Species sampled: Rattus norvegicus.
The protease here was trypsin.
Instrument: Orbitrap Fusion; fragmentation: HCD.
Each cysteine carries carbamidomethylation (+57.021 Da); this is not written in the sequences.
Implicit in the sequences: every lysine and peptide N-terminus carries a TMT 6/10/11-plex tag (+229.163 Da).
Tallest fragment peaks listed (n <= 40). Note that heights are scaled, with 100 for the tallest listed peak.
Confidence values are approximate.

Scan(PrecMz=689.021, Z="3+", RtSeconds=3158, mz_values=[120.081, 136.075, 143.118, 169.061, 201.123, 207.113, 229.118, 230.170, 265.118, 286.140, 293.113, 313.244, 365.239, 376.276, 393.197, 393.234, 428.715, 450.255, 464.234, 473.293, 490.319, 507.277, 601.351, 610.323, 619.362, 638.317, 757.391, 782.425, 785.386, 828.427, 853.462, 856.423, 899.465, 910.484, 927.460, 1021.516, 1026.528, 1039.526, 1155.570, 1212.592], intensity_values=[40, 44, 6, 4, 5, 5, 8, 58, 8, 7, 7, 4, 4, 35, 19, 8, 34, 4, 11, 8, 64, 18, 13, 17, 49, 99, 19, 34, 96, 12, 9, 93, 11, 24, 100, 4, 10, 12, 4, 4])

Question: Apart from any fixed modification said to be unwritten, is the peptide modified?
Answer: No, none.

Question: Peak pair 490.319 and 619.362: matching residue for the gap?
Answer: The interval measures 129.043 and matches glutamate (E), residue mass 129.043.

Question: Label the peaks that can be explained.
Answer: b7 = 927.460, b4 = 638.317, b5 = 785.386, b6 = 856.423, y2 = 490.319, intact tag = 230.170, y3 = 619.362, imm Y = 136.075, imm F = 120.081, y1 = 376.276, y4 = 782.425, y6 = 910.484, a5 = 757.391, b3 = 507.277, a4 = 610.323, y3-H2O = 601.351, y7 = 1039.526, a6 = 828.427, a7 = 899.465, b8 = 1026.528, y5 = 853.462, int VE = 229.118, y2-NH3 = 473.293, b1 = 393.234, int YE-CO = 265.118, int VEG = 286.140, int YE = 293.113, int VE-CO = 201.123, a1 = 365.239, y7-H2O = 1021.516, b9 = 1155.570, b10 = 1212.592, b2 = 450.255

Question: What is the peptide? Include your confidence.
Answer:
* YGGMFAAVEGAYENK (99%)

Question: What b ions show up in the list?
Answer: b1, b2, b3, b4, b5, b6, b7, b8, b9 and b10.